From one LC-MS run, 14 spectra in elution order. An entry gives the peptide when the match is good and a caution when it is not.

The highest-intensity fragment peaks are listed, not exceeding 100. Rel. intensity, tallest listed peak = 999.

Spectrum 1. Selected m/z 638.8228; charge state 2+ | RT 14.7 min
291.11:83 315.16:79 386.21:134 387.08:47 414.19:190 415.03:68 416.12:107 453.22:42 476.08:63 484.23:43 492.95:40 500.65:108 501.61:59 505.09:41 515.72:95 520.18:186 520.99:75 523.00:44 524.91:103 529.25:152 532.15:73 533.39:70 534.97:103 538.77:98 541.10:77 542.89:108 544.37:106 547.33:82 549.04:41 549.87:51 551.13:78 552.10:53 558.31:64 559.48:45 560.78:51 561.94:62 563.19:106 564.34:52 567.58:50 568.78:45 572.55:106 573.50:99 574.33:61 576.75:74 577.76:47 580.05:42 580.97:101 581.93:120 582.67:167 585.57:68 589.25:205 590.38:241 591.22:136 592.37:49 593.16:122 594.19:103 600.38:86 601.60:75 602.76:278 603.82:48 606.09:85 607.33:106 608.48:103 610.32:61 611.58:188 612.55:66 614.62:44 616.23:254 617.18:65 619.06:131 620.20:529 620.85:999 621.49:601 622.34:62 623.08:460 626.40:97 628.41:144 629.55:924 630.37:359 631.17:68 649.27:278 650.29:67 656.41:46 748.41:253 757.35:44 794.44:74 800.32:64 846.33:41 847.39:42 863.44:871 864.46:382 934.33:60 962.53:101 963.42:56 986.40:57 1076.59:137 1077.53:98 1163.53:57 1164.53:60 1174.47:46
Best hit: ISNVDVETQSGK
How sure: confident, 99%
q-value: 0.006
Protein's organism: Homo sapiens
Order taken from the database: T8-Q9, S10-K12
Annotated peaks: 291.11 (y3+), 520.18 (y5+), 649.27 (y6+), 748.41 (y7+), 863.44 (y8+), 962.53 (y9+), 1076.59 (y10+), 538.77 (y10++), 1163.53 (y11+), 315.16 (b3+), 414.19 (b4+), 529.25 (b5+), 628.41 (b6+), 757.35 (b7+), 986.40 (b9+), 610.32 (b6-H2O+), 386.21 (a4+), 629.55 (parent-H2O++), 415.03 (b4+ 13C), 520.99 (y5+ 13C), 650.29 (y6+ 13C), 864.46 (y8+ 13C), 963.42 (y9+ 13C), 1077.53 (y10+ 13C)

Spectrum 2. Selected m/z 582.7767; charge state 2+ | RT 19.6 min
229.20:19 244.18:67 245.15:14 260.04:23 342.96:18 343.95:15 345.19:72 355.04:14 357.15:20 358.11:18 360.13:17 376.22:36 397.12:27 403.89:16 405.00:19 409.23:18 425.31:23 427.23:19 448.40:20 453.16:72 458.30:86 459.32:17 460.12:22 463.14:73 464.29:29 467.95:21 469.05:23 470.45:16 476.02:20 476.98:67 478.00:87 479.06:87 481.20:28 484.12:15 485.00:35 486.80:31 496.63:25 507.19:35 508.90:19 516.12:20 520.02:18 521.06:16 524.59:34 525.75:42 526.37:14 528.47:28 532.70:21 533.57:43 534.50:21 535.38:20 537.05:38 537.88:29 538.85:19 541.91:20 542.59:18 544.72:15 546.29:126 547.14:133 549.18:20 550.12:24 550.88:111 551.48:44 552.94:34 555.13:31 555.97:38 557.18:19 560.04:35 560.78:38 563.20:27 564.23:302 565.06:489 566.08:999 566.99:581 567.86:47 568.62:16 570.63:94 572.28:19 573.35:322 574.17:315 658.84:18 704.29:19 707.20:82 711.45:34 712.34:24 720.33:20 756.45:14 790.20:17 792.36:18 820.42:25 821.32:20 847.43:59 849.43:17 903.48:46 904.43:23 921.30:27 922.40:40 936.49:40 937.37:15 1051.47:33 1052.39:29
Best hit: LN[+0.9840]SEM[+15.9949]DITPK
How sure: confident, 99%
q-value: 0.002
Protein's organism: Homo sapiens
Order taken from the database: S3-M5, P9-K10
Annotated peaks: 244.18 (y2+), 345.19 (y3+), 458.30 (y4+), 573.35 (y5+), 936.49 (y8+), 1051.47 (y9+), 707.20 (b6+), 820.42 (b7+), 921.30 (b8+), 564.23 (a5+), 459.32 (y4+ 13C), 937.37 (y8+ 13C)

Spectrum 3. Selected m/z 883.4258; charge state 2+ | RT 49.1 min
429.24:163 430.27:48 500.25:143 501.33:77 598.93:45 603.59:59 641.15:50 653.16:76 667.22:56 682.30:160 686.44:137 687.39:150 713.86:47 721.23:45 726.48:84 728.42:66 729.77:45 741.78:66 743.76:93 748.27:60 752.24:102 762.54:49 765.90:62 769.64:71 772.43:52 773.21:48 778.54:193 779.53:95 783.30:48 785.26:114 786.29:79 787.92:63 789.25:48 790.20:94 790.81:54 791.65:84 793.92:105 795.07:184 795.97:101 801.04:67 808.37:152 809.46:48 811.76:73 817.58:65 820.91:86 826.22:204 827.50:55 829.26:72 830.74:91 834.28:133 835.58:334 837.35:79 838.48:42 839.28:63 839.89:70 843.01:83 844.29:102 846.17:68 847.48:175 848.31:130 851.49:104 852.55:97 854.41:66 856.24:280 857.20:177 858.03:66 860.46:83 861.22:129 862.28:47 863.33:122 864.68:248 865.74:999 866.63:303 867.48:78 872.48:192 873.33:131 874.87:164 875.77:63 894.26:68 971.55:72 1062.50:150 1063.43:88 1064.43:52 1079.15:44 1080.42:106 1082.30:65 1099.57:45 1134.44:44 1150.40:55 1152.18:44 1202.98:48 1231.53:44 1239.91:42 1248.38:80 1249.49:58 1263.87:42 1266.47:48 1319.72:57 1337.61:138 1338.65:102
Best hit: N[+0.9840]M[+15.9949]EQFQVSVSVAPNAK
How sure: fairly confident, 85%
Other contenders: NM[+15.9949]EQ[+0.9840]FQVSVSVAPNAK [doubtful, 10%]
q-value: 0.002
Protein's organism: Homo sapiens
Order taken from the database: N1-F5, S8-V9, S10-V11, P13-K16
Annotated peaks under the best match: 429.24 (y4+), 500.25 (y5+), 686.44 (y7+), 872.48 (y9+), 971.55 (y10+), 1099.57 (y11+), 667.22 (b5+), 1080.42 (b9+), 1266.47 (b11+), 1337.61 (b12+), 854.41 (y9-H2O+), 1062.50 (b9-H2O+), 1150.40 (b10-NH3+), 430.27 (y4+ 13C), 873.33 (y9+ 13C), 1338.65 (b12+ 13C)

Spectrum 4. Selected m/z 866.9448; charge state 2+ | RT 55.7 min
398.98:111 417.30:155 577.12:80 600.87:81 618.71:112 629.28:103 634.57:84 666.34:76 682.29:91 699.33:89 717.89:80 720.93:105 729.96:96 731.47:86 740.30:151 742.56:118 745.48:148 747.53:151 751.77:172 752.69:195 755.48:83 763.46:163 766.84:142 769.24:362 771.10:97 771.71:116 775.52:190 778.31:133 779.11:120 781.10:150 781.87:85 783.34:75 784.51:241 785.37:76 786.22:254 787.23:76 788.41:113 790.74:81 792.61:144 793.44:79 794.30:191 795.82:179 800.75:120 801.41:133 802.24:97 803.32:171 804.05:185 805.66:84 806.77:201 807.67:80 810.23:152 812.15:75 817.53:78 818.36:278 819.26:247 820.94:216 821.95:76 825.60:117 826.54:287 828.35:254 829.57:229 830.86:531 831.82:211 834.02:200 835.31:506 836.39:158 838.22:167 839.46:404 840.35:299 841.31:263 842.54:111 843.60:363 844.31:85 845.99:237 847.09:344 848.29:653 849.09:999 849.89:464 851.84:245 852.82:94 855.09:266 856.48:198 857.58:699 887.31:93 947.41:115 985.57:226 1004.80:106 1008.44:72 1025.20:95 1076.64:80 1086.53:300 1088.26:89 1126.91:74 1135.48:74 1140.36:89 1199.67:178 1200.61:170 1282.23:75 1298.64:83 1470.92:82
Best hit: EASM[+15.9949]VITESPAALQ[+0.9840]LR
How sure: fairly confident, 95%
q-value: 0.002
Protein's organism: Homo sapiens
Order taken from the database: E1-V5, P10-L13, Q14-R16
Annotated peaks: 417.30 (y3+), 769.24 (y7+), 856.48 (y8+), 985.57 (y9+), 1086.53 (y10+), 1199.67 (y11+), 839.46 (y8-NH3+), 629.28 (b6-H2O+), 1298.64 (y12+ or b13-H2O+), 857.58 (parent-H2O++)

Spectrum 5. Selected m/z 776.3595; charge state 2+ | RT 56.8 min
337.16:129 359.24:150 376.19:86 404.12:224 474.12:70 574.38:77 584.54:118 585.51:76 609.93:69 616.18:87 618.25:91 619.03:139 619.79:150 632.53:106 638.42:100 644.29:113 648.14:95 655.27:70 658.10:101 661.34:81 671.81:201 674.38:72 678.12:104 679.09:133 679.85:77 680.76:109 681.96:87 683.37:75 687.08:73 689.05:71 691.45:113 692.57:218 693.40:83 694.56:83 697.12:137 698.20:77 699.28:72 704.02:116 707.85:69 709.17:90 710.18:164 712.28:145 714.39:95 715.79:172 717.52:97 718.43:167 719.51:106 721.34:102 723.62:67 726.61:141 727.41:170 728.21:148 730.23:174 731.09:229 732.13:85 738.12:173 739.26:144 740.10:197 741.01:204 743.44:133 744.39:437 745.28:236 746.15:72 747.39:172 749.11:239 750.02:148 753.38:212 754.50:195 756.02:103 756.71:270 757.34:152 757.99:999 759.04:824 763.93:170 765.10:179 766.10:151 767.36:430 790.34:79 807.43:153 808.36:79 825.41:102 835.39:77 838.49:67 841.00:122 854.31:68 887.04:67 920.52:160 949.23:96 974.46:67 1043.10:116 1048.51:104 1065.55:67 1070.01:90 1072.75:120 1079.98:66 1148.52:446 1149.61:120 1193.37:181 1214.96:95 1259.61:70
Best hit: AM[+15.9949]GN[+0.9840]LQIDFADPSR
How sure: fairly confident, 95%
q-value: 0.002
Protein's organism: Homo sapiens
Order taken from the database: M2-L5, D8-A10, P12-R14
Annotated peaks: 359.24 (y3+), 474.12 (y4+), 807.43 (y7+), 920.52 (y8+), 1048.51 (y9+), 741.01 (y13++), 1193.37 (b11+), 674.38 (y6-H2O+), 790.34 (y7-NH3+), 1259.61 (y11-NH3+), 767.36 (parent-H2O++), 808.36 (y7+ 13C)

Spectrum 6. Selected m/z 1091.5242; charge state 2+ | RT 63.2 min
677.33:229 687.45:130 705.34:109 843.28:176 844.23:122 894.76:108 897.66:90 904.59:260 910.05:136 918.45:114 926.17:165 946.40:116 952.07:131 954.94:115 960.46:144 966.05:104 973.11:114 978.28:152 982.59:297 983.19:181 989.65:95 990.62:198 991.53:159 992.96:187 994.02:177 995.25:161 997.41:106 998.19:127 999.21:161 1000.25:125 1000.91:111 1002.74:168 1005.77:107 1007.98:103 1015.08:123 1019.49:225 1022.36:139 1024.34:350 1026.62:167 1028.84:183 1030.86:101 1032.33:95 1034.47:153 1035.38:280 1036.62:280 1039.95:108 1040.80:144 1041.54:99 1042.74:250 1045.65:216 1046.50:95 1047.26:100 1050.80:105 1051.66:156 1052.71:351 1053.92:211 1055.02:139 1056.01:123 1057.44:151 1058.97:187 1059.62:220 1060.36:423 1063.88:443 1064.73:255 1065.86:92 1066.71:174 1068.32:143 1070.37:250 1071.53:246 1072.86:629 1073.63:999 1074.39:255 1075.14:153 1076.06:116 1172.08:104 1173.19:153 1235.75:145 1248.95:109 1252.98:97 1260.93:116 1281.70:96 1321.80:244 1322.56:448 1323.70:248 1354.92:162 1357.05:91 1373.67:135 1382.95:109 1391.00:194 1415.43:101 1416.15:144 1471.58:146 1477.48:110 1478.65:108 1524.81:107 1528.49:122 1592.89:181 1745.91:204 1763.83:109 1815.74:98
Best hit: FNTNINGVSTDN[+0.9840]GGLYIEPR
How sure: leaning, 70%
Annotated peaks: 677.33 (y5+), 904.59 (y8+), 1019.49 (y9+), 1235.75 (y11+), 1322.56 (y12+), 1592.89 (y15+), 843.28 (b8-NH3+), 1763.83 (b17-H2O+), 844.23 (b8-NH3+ 13C), 1323.70 (y12+ 13C)

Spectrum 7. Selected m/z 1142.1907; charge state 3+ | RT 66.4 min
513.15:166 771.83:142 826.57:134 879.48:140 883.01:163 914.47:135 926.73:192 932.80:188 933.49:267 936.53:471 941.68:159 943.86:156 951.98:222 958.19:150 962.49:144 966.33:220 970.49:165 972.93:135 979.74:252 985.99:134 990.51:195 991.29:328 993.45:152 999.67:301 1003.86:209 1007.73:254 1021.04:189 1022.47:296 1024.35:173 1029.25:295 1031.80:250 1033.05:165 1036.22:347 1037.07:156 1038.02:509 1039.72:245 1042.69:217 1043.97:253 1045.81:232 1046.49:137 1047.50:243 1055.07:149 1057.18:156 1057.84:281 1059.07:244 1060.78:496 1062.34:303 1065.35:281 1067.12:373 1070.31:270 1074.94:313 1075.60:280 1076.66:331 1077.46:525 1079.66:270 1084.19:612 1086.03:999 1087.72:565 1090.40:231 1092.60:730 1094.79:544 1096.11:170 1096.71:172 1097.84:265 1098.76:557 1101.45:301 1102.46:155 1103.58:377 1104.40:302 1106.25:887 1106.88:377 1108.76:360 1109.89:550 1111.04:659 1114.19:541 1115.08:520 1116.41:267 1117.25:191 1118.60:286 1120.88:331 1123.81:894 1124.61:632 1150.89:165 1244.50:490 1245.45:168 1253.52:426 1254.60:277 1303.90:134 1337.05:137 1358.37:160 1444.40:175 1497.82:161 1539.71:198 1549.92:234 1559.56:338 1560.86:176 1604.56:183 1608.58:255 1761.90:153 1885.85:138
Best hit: TVNPSHDTFM[+15.9949]VSLNPGGDPSTPGYPSVDESFR selected as M+1
How sure: leaning, 80%
Annotated peaks: 936.53 (y8+), 1253.52 (y11+), 932.80 (y18++), 1046.49 (y20++), 1090.40 (y21++), 1559.56 (b14+), 1885.85 (b18+), 943.86 (b18++), 1086.03 (b21++), 1244.50 (b24++), 1337.05 (y25++ or b26++), 1254.60 (y11+ 13C)

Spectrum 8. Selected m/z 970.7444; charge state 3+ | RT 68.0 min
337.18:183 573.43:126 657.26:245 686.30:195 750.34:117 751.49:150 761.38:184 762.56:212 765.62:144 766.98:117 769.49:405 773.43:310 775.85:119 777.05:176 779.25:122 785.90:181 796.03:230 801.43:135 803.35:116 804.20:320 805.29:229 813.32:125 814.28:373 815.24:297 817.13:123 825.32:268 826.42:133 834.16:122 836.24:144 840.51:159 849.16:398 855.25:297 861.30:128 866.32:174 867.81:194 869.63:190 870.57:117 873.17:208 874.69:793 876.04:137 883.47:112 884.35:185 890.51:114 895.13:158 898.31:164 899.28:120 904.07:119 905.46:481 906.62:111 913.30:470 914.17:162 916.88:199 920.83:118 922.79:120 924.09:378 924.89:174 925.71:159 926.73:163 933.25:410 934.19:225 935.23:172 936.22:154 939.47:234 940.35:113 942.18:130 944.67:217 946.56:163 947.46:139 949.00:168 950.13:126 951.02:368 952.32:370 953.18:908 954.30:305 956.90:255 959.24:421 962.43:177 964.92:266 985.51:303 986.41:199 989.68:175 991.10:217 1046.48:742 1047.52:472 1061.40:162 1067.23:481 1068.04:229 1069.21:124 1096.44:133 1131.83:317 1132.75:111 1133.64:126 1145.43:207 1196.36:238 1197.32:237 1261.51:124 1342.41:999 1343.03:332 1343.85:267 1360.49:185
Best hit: QVYEEEYGSSLEDDVVGDTSGYYQR and a sodium ion in place of a proton (+21.982 Da), position not fixed by the fragments
How sure: fairly confident, 90%
Protein's organism: Homo sapiens
Annotated peaks: 686.30 (y5+), 773.43 (y6+), 989.68 (y8+), 1046.48 (y9+), 1145.43 (y10+), 813.32 (y14++), 913.30 (y16++), 956.90 (y17++), 985.51 (y18++), 1067.23 (y19++), 1131.83 (y20++), 1196.36 (y21++), 1342.41 (y23++), 765.62 (b13++), 834.16 (b14++), 883.47 (b15++), 933.25 (b16++), 761.38 (b6-NH3+), 924.09 (b16-H2O++), 874.69 (y7+ or b15-H2O++), 964.92 (parent-H2O+++), 1047.52 (y9+ 13C)

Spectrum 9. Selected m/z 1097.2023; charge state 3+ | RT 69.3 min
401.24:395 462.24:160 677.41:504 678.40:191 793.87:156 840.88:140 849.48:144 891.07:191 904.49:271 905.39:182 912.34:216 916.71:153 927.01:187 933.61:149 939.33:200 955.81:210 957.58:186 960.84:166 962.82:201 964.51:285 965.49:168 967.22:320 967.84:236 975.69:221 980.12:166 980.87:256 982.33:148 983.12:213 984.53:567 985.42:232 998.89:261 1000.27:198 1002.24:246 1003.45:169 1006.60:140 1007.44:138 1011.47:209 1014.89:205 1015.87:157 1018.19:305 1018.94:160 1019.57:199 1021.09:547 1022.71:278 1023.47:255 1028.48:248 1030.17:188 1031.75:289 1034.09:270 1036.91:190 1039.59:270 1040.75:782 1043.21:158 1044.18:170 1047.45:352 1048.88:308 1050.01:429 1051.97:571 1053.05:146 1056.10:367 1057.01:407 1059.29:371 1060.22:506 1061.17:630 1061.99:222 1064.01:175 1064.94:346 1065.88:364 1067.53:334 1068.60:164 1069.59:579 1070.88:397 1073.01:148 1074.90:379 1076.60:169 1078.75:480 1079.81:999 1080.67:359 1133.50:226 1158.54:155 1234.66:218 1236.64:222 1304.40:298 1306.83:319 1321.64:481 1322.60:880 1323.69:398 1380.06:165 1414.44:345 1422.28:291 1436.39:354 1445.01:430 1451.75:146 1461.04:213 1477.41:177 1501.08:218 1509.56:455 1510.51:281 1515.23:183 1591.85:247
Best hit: IFNSPEEYKFNTNINGVSTDNGGLYIEPR selected as M+1
How sure: fairly confident, 95%
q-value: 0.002
Protein's organism: Hathewaya histolytica
Order taken from the database: F2-S4, P5-E7, Y8-N11, T12-I14, N15-V17, D20-N21, G22-L24, Y25-I26, P28-R29
Annotated peaks: 401.24 (y3+), 677.41 (y5+), 904.49 (y8+), 1133.50 (y10+), 1234.66 (y11+), 1321.64 (y12+), 1591.85 (y15+), 960.84 (y18++), 1236.64 (y22++), 1414.44 (y25++), 1059.29 (y28+++), 462.24 (b4+), 849.48 (b14++), 984.53 (b17++), 1028.48 (b18++), 1078.75 (b19++), 1306.83 (b24++), 1445.01 (b26++), 1509.56 (b27++), 975.69 (b17-H2O++), 678.40 (y5+ 13C), 905.39 (y8+ 13C)

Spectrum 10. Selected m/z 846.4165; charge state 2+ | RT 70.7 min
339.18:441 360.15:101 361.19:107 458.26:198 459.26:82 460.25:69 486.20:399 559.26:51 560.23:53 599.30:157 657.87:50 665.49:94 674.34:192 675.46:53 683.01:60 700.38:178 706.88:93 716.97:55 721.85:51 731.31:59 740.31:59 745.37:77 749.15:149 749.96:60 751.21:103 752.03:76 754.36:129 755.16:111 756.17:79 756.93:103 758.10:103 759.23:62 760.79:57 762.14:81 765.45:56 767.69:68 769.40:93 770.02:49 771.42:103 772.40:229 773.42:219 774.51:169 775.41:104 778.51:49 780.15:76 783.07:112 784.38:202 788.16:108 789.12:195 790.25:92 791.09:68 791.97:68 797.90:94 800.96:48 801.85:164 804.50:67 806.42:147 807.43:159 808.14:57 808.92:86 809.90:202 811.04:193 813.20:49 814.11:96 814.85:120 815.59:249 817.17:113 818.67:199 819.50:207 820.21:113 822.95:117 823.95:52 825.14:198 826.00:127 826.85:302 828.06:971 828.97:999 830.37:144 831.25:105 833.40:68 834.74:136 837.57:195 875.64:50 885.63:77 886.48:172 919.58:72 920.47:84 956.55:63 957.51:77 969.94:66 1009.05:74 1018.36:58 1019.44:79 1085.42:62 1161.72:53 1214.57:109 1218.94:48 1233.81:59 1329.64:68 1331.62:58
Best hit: GFGTDEQAIVDVVAN[+0.9840]R
How sure: fairly confident, 95%
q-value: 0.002
Protein's organism: Homo sapiens
Order taken from the database: G1-T4, D5-Q7, A14-R16
Annotated peaks: 361.19 (y3+), 559.26 (y5+), 674.34 (y6+), 886.48 (y8+), 957.51 (y9+), 1329.64 (y12+), 665.49 (y12++), 806.42 (b8+), 919.58 (b9+), 1018.36 (b10+), 1331.62 (b13+), 1214.57 (y11+ or b12-H2O+), 837.57 (parent-H2O++), 675.46 (y6+ 13C)

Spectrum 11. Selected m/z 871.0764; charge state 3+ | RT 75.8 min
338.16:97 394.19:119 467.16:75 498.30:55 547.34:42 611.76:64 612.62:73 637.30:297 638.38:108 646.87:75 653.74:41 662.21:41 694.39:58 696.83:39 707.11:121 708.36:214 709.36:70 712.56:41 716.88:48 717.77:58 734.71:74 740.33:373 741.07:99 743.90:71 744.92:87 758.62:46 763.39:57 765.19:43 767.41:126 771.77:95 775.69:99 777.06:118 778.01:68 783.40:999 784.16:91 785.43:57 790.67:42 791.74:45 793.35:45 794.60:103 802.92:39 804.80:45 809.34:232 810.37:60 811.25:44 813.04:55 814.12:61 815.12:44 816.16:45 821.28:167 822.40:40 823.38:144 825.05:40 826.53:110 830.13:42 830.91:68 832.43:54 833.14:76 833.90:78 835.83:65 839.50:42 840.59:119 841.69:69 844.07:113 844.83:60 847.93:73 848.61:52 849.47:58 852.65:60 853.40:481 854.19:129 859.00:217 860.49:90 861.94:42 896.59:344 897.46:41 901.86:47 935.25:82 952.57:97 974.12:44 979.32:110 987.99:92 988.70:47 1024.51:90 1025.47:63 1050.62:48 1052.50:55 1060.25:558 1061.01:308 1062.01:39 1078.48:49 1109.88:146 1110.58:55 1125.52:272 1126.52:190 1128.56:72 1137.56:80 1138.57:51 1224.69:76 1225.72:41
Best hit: C[+47.9847]LEVTAHEFTHAVTQSTAGLEYR
How sure: fairly confident, 85%
Protein's organism: Hathewaya histolytica
Order taken from the database: C1-L2, T5-F9, H11-A12, Q15-S16, G19-L20, Y22-R23
Annotated peaks: 338.16 (y2+), 467.16 (y3+), 637.30 (y5+), 708.36 (y6+), 809.34 (y7+), 1024.51 (y9+), 1125.52 (y10+), 1224.69 (y11+), 716.88 (y13++), 767.41 (y14++), 1060.25 (y19++), 707.11 (y19+++), 1109.88 (y20++), 740.33 (y20+++), 783.40 (y21+++), 394.19 (b3+), 1078.48 (b9+), 694.39 (b12++), 743.90 (b13++), 794.60 (b14++), 901.86 (b16++), 952.57 (b17++), 987.99 (b18++), 1137.56 (b21++), 896.59 (y8+ or y16-H2O++), 638.38 (y5+ 13C), 709.36 (y6+ 13C), 810.37 (y7+ 13C), 1025.47 (y9+ 13C), 1126.52 (y10+ 13C), 1225.72 (y11+ 13C)

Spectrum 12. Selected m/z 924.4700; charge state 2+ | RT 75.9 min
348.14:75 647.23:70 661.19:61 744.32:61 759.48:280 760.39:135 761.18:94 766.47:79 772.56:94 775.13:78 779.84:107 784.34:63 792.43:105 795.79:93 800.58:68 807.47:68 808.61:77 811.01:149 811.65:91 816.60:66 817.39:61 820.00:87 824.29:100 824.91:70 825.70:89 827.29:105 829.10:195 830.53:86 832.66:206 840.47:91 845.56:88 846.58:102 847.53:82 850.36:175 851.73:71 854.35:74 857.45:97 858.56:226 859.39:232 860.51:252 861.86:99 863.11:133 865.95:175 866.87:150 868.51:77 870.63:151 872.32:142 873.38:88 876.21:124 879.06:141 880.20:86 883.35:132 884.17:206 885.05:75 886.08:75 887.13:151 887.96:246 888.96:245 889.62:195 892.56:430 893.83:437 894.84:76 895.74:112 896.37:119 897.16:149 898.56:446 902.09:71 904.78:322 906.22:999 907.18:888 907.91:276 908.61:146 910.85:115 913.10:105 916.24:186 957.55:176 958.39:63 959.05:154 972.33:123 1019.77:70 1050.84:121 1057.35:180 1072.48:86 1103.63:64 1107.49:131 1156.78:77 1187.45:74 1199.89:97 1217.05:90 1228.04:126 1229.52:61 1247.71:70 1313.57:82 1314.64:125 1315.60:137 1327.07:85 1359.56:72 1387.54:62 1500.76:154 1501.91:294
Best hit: M[+15.9949]SIN[+0.9840]AEEVVVGDLVEVK
How sure: leaning, 75%
Annotated peaks: 759.48 (y7+), 858.56 (y8+), 957.55 (y9+), 1314.64 (y12+), 1500.76 (y14+), 807.47 (y15++), 348.14 (b3+), 792.43 (b7+), 840.47 (y8-H2O+), 775.13 (b7-NH3+), 1072.48 (b10-NH3+), 760.39 (y7+ 13C), 958.39 (y9+ 13C)

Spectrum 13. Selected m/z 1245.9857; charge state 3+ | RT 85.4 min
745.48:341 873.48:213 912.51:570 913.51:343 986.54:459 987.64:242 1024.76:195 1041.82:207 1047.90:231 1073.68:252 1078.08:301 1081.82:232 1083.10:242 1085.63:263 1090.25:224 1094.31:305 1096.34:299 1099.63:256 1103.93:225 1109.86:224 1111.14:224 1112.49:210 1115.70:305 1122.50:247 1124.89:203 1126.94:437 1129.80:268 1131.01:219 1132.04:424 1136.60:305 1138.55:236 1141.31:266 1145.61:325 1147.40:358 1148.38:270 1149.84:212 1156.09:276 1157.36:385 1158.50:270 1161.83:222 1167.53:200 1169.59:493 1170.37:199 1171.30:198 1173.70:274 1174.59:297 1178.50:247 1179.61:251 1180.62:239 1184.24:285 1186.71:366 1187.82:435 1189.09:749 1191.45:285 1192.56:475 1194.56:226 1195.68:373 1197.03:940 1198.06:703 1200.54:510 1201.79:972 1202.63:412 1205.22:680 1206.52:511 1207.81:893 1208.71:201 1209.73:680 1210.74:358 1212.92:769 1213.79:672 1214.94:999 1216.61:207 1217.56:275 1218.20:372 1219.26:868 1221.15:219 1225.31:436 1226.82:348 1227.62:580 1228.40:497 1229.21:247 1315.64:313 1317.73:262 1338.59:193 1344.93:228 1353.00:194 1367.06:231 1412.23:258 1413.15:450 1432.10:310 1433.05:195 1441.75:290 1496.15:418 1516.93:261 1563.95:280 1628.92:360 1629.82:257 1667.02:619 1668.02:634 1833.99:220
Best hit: VVEREEAVPEASPVTQAGASVITVETVIQENVGAQK selected as M+1
How sure: tentative, 60%
Other contenders: VVEREEAVPEASPVTQ[+0.9840]AGASVITVETVIQENVGAQK [doubtful, 20%]
Protein's organism: Homo sapiens
Annotated peaks under the best match: 745.48 (y7+), 873.48 (y8+), 986.54 (y9+), 1085.63 (y10+), 1186.71 (y11+), 1315.64 (y12+), 1628.92 (y15+), 1122.50 (y22++), 1412.23 (y28++), 1212.92 (y35+++), 912.51 (b8+), 1138.55 (b10+), 1209.73 (b11+), 1432.10 (b28++), 1496.15 (b29++), 1667.02 (b32++), 913.51 (b8+ 13C), 987.64 (y9+ 13C), 1629.82 (y15+ 13C)

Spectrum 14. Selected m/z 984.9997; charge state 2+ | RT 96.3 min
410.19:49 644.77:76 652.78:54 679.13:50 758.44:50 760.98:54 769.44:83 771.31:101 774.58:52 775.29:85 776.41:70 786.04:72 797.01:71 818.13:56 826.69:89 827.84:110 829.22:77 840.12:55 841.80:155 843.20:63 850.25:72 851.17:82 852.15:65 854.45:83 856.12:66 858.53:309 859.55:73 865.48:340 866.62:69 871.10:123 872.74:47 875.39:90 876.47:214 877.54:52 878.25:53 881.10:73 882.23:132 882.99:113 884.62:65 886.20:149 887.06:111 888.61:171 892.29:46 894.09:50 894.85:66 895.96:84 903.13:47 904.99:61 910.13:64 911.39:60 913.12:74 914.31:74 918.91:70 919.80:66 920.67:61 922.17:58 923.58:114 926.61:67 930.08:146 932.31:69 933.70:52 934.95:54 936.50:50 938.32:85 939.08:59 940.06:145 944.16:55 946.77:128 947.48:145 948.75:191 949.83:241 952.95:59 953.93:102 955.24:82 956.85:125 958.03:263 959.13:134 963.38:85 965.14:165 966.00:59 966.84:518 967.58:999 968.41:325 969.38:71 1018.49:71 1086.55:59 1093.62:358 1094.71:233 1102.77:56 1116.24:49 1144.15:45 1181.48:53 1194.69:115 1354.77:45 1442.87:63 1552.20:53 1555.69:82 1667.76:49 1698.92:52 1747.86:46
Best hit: STLITDGSTPINLFNTAFG
How sure: leaning, 80%
Annotated peaks: 769.44 (y7+), 1093.62 (y10+), 1194.69 (y11+), 1667.76 (y16+), 775.29 (b8+), 876.47 (b9+), 1086.55 (b11+), 865.48 (y8-H2O+), 858.53 (b9-H2O+), 1442.87 (b14-H2O+), 859.55 (b9-H2O+ 13C), 866.62 (y8-H2O+ 13C), 877.54 (b9+ 13C), 1094.71 (y10+ 13C)

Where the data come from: Tissue enzymatic digestion, serial (ultra)centrifugation, iodixanol density-gradient EV isolation; peptides on Easy-nLC1000 with C18 trap and EASY-Spray column, 90 min gradient, Orbitrap Fusion Lumos, CID ion-trap MS/MS, iodixanol mass excluded. Sample conditions: organism: Homo sapiens; material: aortic valve tissue extracellular vesicles. Peptides were produced with trypsin as the protease. For these measurements the instrument was Orbitrap Fusion Lumos and fragmentation was done by CID. Fragment masses are of low resolution, good to about 0.5 m/z.